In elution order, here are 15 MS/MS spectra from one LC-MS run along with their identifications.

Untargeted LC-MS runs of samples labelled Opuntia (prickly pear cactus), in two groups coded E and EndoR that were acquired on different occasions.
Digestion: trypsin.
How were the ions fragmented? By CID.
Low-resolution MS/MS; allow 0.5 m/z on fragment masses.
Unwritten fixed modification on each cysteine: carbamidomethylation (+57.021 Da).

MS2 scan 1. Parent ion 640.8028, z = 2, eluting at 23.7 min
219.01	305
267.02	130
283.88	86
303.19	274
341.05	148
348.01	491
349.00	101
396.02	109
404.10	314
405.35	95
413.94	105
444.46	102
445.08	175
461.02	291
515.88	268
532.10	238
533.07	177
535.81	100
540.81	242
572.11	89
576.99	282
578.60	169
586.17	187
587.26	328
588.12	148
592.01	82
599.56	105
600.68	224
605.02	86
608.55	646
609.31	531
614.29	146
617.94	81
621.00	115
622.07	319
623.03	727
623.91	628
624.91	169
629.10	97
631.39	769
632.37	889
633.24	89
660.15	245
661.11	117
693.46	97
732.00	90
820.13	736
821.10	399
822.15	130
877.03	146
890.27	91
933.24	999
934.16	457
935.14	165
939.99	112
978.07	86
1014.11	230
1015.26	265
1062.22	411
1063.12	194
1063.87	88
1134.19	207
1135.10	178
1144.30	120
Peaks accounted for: 303.19 = y3 +GVK, 404.10 = y4 +T, 532.10 = y5 +Q, 660.15 = y6 +Q, 820.13 = y7 +C, 933.24 = y8 +L, 1062.22 = y9 +E, 219.01 = b2 +M[+15.9949]A, 348.01 = b3 +E, 461.02 = b4 +L, 621.00 = b5 +C, 877.03 = b7 +QQ, 978.07 = b8 +T, 1134.19 = b10 +GV, 732.00 = b6-NH3, 631.39 = prec-H2O++, 661.11 = y6 isotope, 821.10 = y7 isotope, 934.16 = y8 isotope, 1063.12 = y9 isotope, 1135.10 = b10 isotope
Possible peptides:
1. M[+15.9949]AELCQQTGVK [99%]
Mass error: +0.8 ppm; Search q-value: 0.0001

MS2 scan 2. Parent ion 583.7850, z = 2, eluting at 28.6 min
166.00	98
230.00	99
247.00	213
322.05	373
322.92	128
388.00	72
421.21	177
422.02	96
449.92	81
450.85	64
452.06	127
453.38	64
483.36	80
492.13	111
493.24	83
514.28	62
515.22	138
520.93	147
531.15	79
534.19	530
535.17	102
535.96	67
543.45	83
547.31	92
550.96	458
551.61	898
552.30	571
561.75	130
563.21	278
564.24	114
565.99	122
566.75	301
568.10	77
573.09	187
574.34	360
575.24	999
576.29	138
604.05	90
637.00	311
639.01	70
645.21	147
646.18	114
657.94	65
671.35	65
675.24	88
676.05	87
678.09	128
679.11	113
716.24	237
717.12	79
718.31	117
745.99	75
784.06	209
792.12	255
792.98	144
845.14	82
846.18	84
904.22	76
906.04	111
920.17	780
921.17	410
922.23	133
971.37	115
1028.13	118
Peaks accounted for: 322.05 = y2 +FR, 421.21 = y3 +V, 492.13 = y4 +A, 563.21 = y5 +A, 920.17 = y8 +QND, 534.19 = y9++ +M[+15.9949], 247.00 = b2 +VM[+15.9949], 604.05 = b5 +QND, 675.24 = b6 +A, 845.14 = b8 +AV, 574.34 = prec-H2O++, 564.24 = y5 isotope, 921.17 = y8 isotope
Possible peptides:
1. VM[+15.9949]QNDAAVFR [99%]
Mass error: +0.4 ppm; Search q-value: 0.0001

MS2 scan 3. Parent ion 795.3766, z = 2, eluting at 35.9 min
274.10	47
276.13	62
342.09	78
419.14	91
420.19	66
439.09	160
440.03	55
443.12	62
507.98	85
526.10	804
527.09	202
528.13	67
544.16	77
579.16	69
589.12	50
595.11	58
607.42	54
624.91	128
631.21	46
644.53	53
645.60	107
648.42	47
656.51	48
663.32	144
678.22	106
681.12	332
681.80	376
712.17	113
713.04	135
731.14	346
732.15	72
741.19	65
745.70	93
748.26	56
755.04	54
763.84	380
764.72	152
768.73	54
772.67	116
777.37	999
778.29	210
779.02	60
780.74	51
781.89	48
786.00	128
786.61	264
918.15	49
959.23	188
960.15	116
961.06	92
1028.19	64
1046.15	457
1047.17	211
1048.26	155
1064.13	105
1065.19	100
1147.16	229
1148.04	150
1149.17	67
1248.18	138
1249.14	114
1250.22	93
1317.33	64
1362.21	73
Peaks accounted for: 276.13 = y2 +TR, 439.09 = y3 +Y, 526.10 = y4 +S, 712.17 = y6 +SV, 959.23 = y8 +CS, 1046.15 = y9 +S, 1147.16 = y10 +T, 1248.18 = y11 +T, 681.80 = y12++ +I, 745.70 = y13++ +E, 342.09 = b3 +VEI, 443.12 = b4 +T, 544.16 = b5 +T, 631.21 = b6 +S, 1064.13 = b10, 507.98 = y4-H2O, 1028.19 = y9-H2O, 624.91 = y5 or y11++, 786.00 = prec-H2O++, 440.03 = y3 isotope, 527.09 = y4 isotope, 960.15 = y8 isotope, 1047.17 = y9 isotope, 1148.04 = y10 isotope, 1249.14 = y11 isotope
Possible peptides:
1. VEITTSCSSVSYTR [99%]
Mass error: -1.0 ppm; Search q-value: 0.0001

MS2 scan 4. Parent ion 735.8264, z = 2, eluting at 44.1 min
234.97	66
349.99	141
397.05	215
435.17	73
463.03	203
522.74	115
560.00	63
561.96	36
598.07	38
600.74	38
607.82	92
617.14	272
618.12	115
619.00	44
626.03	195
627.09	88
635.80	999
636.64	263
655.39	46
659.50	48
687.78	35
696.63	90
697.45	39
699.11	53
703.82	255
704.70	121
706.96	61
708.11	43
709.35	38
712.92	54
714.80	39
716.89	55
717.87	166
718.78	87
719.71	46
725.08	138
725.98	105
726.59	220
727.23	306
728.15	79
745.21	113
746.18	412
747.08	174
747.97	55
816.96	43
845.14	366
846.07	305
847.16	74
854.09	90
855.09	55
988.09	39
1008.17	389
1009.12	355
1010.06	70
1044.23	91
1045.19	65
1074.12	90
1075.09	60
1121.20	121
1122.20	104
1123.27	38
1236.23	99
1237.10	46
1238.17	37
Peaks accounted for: 397.05 = y3 +SYK, 560.00 = y4 +Y, 617.14 = y5 +G, 746.18 = y6 +E, 845.14 = y7 +V, 1008.17 = y8 +Y, 1121.20 = y9 +L, 1236.23 = y10 +D, 234.97 = b2 +M[+15.9949]S, 349.99 = b3 +D, 463.03 = b4 +L, 626.03 = b5 +Y, 725.08 = b6 +V, 854.09 = b7 +E, 1074.12 = b9 +GY, 435.17 = a4, 598.07 = a5, 726.59 = prec-H2O++, 618.12 = y5 isotope, 627.09 = b5 isotope, 747.08 = y6 isotope, 855.09 = b7 isotope, 1075.09 = b9 isotope, 1122.20 = y9 isotope, 1237.10 = y10 isotope
Possible peptides:
1. M[+15.9949]SDLYVEGYSYK [99%]
Mass error: -0.1 ppm; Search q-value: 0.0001

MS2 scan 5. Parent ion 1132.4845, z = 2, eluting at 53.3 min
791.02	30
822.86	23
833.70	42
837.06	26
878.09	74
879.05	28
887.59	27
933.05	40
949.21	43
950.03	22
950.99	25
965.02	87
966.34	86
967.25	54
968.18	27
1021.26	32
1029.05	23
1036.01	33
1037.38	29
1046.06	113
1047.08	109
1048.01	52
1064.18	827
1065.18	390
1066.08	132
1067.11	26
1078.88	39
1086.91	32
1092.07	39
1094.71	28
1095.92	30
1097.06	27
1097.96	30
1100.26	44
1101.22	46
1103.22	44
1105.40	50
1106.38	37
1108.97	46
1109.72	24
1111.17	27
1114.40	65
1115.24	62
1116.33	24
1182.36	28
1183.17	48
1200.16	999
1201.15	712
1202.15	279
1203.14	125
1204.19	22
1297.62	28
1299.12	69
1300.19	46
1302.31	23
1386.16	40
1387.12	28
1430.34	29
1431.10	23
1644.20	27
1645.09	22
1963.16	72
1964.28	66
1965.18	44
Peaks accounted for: 791.02 = y7, 878.09 = y8 +S, 949.21 = y9 +A, 1103.22 = y11 +GP, 1200.16 = y12 +P, 837.06 = b7, 965.02 = b8 +Q, 1064.18 = b9 +V, 1386.16 = b13, 1029.05 = y10-NH3, 1182.36 = y12-H2O, 1183.17 = y12-NH3, 1036.01 = a9, 1046.06 = y10 or b9-H2O, 879.05 = y8 isotope, 950.03 = y9 isotope, 1065.18 = b9 isotope, 1201.15 = y12 isotope, 1387.12 = b13 isotope
Possible peptides:
1. DFDIEGCQVPGPASCNSEPGK [99%]
Mass error: +1.0 ppm; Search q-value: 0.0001

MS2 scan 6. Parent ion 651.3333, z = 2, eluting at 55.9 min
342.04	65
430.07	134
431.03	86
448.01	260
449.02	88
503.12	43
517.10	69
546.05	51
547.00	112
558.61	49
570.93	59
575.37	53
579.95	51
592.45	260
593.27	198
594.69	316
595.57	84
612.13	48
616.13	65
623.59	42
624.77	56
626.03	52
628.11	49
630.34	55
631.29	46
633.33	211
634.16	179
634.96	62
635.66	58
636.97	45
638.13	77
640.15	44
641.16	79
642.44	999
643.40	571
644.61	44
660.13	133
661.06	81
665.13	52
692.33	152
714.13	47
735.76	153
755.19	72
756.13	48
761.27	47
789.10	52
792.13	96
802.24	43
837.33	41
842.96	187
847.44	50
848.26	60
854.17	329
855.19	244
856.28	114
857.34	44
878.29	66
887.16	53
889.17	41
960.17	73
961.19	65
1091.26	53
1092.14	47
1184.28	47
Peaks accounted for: 448.01 = y4, 547.00 = y5 +V, 660.13 = y6 +L, 789.10 = y7 +E, 960.17 = y9 +NG, 342.04 = b3 +ELV, 755.19 = b7, 854.17 = b8 +V, 1184.28 = b11 +DNT, 430.07 = y4-H2O, 837.33 = b8-NH3, 642.44 = prec-H2O++, 449.02 = y4 isotope
Possible peptides:
1. ELVNGELVDNTV [99%]
Mass error: +0.8 ppm; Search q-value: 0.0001

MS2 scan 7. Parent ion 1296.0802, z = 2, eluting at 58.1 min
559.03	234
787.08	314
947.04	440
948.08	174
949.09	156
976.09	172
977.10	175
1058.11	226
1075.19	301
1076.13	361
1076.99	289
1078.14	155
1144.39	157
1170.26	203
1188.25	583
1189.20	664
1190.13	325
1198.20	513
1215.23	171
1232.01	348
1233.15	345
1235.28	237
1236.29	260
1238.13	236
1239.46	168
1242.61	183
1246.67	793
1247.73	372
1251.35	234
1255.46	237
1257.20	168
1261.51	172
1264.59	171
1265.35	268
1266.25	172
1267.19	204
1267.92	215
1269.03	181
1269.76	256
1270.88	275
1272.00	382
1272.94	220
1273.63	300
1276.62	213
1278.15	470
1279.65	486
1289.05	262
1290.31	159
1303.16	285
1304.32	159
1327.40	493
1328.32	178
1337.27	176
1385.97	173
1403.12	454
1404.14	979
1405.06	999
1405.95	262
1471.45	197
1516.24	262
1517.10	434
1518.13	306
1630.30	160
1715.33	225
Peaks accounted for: 787.08 = y8, 947.04 = y9 +C, 1076.13 = y10 +E, 1232.01 = y12 +GV, 1289.05 = y13 +G, 1403.12 = y14 +N, 1516.24 = y15 +I, 1198.20 = y23++, 1246.67 = y24++ +P, 1075.19 = b10, 1188.25 = b11 +I, 1215.23 = y12-NH3, 1170.26 = b11-H2O, 559.03 = y5 or a6, 1058.11 = b10-NH3 or y10-H2O, 948.08 = y9 isotope, 1076.99 = y10 isotope
Possible peptides:
1. VPGYGLCTNIINGGVECGGNGPDDR [90%]
Mass error: -3.2 ppm; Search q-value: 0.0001

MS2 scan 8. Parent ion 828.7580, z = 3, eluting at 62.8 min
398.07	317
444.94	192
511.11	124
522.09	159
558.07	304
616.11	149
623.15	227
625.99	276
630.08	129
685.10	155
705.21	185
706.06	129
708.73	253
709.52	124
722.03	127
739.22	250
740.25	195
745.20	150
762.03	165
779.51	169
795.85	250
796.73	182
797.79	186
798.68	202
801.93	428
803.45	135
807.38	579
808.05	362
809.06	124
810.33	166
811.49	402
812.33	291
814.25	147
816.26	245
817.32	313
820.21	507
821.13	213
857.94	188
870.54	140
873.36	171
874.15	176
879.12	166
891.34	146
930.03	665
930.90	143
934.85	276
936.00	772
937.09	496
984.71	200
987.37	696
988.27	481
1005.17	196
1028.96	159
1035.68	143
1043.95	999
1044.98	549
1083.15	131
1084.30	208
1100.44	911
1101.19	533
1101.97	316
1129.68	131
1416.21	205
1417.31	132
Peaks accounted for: 616.11 = y6, 745.20 = y7 +E, 1005.17 = y9 +FL, 708.73 = y12++ +PQW, 873.36 = y15++ +SNK, 930.03 = y16++ +I, 987.37 = y17++ +D, 1043.95 = y18++ +I, 1100.44 = y19++ +L, 398.07 = b3 +M[+15.9949]HL, 511.11 = b4 +I, 625.99 = b5 +D, 739.22 = b6 +I, 814.25 = b13++, 870.54 = b14++ +L, 934.85 = b15++ +E, 984.71 = b16++ +V
Possible peptides:
1. M[+15.9949]HLIDISNKPQWFLEVSPEGK [99%]
Mass error: +0.1 ppm; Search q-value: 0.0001

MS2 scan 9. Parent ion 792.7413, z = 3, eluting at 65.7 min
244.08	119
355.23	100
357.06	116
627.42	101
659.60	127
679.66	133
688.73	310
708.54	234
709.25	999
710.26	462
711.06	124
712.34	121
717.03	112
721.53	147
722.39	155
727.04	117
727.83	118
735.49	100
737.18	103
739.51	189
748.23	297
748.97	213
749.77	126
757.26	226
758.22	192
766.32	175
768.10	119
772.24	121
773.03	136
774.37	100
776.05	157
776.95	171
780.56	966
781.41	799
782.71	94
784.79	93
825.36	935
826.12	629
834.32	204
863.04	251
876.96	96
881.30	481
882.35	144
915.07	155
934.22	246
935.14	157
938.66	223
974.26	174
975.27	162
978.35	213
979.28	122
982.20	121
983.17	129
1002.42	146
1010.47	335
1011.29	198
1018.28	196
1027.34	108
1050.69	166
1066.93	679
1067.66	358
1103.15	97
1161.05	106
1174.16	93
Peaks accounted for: 244.08 = y2 +PK, 357.06 = y3 +I, 709.25 = y7, 355.23 = y7++, 780.56 = y8 +A, 881.30 = y9 +T, 757.26 = y15++, 978.35 = y20++, 863.04 = b9, 934.22 = b10 +A, 834.32 = b17++, 1010.47 = b21++, 1066.93 = b22++ +I, 688.73 = b14-H2O++, 825.36 = b17-H2O++, 748.23 = b15++ or y15-H2O++, 710.26 = y7 isotope, 882.35 = y9 isotope, 935.14 = b10 isotope
Possible peptides:
1. ISGYGDAAQAPESFTTAPALAIPK [90%]
Mass error: +0.5 ppm; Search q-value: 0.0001

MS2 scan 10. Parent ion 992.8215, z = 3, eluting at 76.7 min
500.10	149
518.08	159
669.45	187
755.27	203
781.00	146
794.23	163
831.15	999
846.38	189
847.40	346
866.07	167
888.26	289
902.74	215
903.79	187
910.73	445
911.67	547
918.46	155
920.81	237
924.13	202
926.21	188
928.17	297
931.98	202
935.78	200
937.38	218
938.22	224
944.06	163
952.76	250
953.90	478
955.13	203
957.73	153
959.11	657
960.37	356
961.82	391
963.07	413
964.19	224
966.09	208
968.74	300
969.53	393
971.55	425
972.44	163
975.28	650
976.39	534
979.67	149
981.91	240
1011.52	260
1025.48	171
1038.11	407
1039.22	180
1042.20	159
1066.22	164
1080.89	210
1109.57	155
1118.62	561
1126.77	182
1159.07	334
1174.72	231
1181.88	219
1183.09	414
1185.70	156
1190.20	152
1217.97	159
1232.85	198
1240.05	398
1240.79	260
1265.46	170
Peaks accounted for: 794.23 = y6, 669.45 = y11++, 910.73 = y15++, 968.74 = y16++ +D, 1025.48 = y17++ +L, 500.10 = b5, 920.81 = b16++
Possible peptides:
1. AIEDAIEWLDKNQLAEVDEFEDKQK [90%]
Mass error: +0.9 ppm; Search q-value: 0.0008

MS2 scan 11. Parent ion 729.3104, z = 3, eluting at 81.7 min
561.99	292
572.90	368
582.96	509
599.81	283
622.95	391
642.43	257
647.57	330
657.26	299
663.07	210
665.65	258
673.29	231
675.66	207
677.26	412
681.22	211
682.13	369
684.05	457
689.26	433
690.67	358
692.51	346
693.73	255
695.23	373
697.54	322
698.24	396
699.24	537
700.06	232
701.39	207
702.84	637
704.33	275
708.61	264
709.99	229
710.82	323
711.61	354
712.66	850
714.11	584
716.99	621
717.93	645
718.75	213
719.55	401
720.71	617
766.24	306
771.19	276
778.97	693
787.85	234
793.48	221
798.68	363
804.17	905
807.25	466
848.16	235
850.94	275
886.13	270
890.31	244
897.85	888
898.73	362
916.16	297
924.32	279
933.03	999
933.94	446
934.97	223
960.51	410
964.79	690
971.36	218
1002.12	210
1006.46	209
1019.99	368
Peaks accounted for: 698.24 = y5, 701.39 = y11++, 807.25 = y13++ +PD, 964.79 = y16++ +EAD, 933.03 = b16++, 1006.46 = b17++ +F, 793.48 = b14-H2O++, 971.36 = y7 or b9
Possible peptides:
1. AWEADPDSVDESWDNFFR [90%]
Mass error: +3.2 ppm; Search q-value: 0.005

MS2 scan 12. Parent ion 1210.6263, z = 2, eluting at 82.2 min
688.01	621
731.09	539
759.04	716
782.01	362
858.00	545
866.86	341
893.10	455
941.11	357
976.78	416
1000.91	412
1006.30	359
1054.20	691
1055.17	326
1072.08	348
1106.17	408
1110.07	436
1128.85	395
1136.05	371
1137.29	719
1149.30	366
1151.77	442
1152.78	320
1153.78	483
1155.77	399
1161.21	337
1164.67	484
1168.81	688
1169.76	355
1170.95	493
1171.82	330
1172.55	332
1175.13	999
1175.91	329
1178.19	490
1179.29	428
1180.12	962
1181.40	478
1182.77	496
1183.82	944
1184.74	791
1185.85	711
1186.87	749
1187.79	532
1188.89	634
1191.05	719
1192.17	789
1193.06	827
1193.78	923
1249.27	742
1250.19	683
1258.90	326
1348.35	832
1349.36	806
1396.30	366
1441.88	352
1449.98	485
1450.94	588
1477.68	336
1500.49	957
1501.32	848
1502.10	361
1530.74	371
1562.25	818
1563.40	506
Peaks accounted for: 893.10 = y8, 1006.30 = y9 +L, 1249.27 = y11 +NE, 1348.35 = y12 +V, 866.86 = y16++, 688.01 = b6, 759.04 = b7 +A, 858.00 = b8 +V, 1072.08 = b10 +TI, 941.11 = b9-H2O, 1054.20 = b10-H2O, 1055.17 = b10-H2O isotope, 1250.19 = y11 isotope, 1349.36 = y12 isotope
Possible peptides:
1. [-17.0265]-QFVTNDAVTIVNELEIQHPAAK [90%]
Mass error: -0.1 ppm; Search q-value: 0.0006

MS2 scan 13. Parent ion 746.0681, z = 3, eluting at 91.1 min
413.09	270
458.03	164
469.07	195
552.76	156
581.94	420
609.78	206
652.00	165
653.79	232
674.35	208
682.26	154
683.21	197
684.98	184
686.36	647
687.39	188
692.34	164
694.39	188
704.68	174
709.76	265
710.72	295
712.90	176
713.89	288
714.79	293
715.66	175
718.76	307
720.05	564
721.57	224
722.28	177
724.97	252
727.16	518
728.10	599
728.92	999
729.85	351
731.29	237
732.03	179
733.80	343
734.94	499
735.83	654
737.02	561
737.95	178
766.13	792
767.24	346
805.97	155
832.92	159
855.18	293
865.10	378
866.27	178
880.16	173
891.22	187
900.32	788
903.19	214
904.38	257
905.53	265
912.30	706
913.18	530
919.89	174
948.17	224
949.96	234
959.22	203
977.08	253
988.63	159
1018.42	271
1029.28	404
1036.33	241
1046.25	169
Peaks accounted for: 652.00 = y6, 766.13 = y7 +N, 865.10 = y8 +V, 720.05 = y13++, 912.30 = y17++, 977.08 = y18++ +E, 413.09 = b4, 686.36 = b13++, 735.83 = b14++ +V, 692.34 = b7-H2O, 767.24 = y7 isotope, 866.27 = y8 isotope
Possible peptides:
1. GLIEPISSTFVNLVNADFTAK [90%]
Mass error: +1.7 ppm; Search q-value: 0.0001

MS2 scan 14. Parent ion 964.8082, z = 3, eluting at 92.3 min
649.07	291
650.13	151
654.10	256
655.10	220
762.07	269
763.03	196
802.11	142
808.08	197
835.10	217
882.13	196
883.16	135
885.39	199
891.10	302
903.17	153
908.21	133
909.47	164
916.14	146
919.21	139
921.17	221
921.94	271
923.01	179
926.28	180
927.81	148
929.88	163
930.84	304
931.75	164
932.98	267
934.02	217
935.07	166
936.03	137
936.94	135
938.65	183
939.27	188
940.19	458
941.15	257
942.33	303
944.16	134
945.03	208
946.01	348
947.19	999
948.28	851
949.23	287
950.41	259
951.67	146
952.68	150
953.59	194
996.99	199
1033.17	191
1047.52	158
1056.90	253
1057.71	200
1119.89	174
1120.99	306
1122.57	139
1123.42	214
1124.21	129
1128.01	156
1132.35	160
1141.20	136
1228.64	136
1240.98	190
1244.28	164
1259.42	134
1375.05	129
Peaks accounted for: 649.07 = y5, 762.07 = y6 +L, 1033.17 = y9 +ASI, 885.39 = y16++, 1119.89 = y21++, 654.10 = b7, 1123.42 = b12, 930.84 = b19++, 1122.57 = b23++, 650.13 = y5 isotope
Possible peptides:
1. VLGVADVPSDVATGCMSSLASILNEVCK [90%]
Mass error: -1.8 ppm; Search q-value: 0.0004

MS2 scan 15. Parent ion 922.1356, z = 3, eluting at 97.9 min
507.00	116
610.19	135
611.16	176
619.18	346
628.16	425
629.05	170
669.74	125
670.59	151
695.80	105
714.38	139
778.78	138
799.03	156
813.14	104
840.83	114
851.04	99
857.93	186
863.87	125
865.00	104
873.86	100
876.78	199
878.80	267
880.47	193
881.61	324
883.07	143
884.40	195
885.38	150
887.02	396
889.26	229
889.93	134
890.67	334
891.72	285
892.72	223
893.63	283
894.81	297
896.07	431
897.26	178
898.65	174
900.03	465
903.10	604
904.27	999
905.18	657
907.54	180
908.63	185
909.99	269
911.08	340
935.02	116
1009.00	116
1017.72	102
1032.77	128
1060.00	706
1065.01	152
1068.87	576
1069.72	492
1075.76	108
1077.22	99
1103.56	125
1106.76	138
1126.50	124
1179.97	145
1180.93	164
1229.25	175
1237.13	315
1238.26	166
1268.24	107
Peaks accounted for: 507.00 = y4, 896.07 = y7 +FLE, 1237.13 = y10 +PDE, 619.18 = y10++, 778.78 = y13++ +FAT, 878.80 = y15++ +LS, 1068.87 = y18++ +PPW, 628.16 = b6, 935.02 = b17++, 1065.01 = b19++ +FL, 1179.97 = b21++ +ET, 813.14 = b15++ or y14-H2O++, 629.05 = b6 isotope, 897.26 = y7 isotope, 1238.26 = y10 isotope
Possible peptides:
1. VLSSQLPPWLSFATPDEFLETMQK [90%]
Mass error: +0.7 ppm; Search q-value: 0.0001